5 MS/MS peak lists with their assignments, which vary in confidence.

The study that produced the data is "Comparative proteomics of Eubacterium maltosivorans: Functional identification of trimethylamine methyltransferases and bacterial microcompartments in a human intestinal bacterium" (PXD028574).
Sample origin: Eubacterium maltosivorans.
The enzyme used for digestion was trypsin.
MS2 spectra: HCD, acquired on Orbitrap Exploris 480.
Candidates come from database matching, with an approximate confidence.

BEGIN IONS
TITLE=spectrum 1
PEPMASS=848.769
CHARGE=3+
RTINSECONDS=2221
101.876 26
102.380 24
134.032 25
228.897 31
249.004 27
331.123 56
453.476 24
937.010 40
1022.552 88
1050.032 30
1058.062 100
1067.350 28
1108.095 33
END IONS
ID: TNDVAGDGTTTATLLAQAIVREGNR
Est. probability: 0.60
Peak assignments: y20²⁺ = 1022.552 | y21²⁺ = 1058.062 | b3 = 331.123

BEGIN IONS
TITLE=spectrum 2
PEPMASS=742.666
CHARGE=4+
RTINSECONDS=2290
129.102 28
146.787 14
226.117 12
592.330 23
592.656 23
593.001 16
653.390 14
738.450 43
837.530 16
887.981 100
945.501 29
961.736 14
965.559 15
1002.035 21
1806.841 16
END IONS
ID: ALKPAGTVVQLDPQESADFLLEKLKEK
Est. probability: 0.60
Peak assignments: y15²⁺ = 887.981 | y15³⁺ = 592.330 | y16²⁺ = 945.501 | y17²⁺ = 1002.035 | b8 = 738.450 | b9 = 837.530 | b10 = 965.559 | y1-H2O = 129.102 | internal PQ = 226.117

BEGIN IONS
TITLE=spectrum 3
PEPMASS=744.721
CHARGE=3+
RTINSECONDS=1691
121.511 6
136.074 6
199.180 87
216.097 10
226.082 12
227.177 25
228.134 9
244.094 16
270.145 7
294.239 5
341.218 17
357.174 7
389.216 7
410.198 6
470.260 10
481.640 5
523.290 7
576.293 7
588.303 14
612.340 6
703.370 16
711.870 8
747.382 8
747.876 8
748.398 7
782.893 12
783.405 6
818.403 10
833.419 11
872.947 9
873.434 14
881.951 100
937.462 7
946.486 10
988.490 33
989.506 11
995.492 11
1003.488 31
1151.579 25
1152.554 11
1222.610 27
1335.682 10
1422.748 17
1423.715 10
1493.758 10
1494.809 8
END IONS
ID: IINEPTAASLAYGLDKADNQK
Est. probability: 0.99
Peak assignments: y3 = 389.216 | y6 = 703.370 | y7 = 818.403 | y9 = 988.490 | y10 = 1151.579 | y10²⁺ = 576.293 | y11 = 1222.610 | y12 = 1335.682 | y13 = 1422.748 | y13²⁺ = 711.870 | y14 = 1493.758 | y14²⁺ = 747.382 | y15²⁺ = 782.893 | y16²⁺ = 833.419 | y17²⁺ = 881.951 | y18²⁺ = 946.486 | y19²⁺ = 1003.488 | b2 = 227.177 | b3 = 341.218 | b4 = 470.260 | y17-H2O²⁺ = 872.947 | y17-NH3²⁺ = 873.434 | y18-H2O²⁺ = 937.462 | a2 = 199.180 | internal NE-CO = 216.097 | internal NE-H2O = 226.082 | internal IN = 228.134 | internal NE = 244.094 | internal PTA = 270.145 | internal INE = 357.174 | Imm-Y = 136.074

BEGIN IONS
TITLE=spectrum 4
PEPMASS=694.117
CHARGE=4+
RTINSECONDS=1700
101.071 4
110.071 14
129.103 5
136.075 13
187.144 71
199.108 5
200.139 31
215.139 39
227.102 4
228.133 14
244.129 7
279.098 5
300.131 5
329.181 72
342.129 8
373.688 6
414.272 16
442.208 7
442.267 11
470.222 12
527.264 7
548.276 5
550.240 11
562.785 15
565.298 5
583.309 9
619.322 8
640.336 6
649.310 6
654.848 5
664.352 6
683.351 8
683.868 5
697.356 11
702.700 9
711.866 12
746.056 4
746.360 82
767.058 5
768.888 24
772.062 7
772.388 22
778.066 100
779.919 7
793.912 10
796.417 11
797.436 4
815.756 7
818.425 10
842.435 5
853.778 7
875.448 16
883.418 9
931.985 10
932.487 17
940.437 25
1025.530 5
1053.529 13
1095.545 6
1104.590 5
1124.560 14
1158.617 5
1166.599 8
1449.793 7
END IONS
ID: TLNIPEDKLNVNGGAIALGHPVGASGCR
Est. probability: 0.99
Peak assignments: y6 = 550.240 | y7 = 649.310 | y8 = 746.360 | y8²⁺ = 373.688 | y9 = 883.418 | y9²⁺ = 442.208 | y10 = 940.437 | y11 = 1053.529 | y11²⁺ = 527.264 | y12 = 1124.560 | y12²⁺ = 562.785 | y13²⁺ = 619.322 | y14²⁺ = 654.848 | y15²⁺ = 683.351 | y16²⁺ = 711.866 | y17²⁺ = 768.888 | y18²⁺ = 818.425 | y19²⁺ = 875.448 | y20²⁺ = 931.985 | y21³⁺ = 664.352 | y22³⁺ = 702.700 | y24²⁺ = 1166.599 | y24³⁺ = 778.066 | y25³⁺ = 815.756 | y26³⁺ = 853.778 | b2 = 215.139 | b3 = 329.181 | b4 = 442.267 | a2 = 187.144 | a4 = 414.272 | internal PE-CO = 199.108 | internal LN-CO = 200.139 | internal PE = 227.102 | internal LN = 228.133 | internal DK = 244.129 | internal NGGA = 300.131 | internal PED = 342.129 | internal PEDK = 470.222 | internal PEDKL = 583.309 | internal PEDKLN = 697.356 | Imm-H = 110.071 | y20²⁺ iso1 = 932.487

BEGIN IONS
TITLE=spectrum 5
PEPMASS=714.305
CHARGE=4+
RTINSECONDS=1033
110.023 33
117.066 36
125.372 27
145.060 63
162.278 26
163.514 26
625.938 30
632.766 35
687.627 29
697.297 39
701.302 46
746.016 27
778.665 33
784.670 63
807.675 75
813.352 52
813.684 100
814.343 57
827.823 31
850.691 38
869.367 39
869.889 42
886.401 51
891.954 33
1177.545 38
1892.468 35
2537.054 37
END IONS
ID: SGSGQSSGFGQHGSGSGQSSGFGQHESGSGK
Est. probability: 0.60
Peak assignments: y9 = 886.401 | y19²⁺ = 869.367 | y26³⁺ = 813.352 | b2 = 145.060 | a2 = 117.066 | y26³⁺ iso1 = 813.684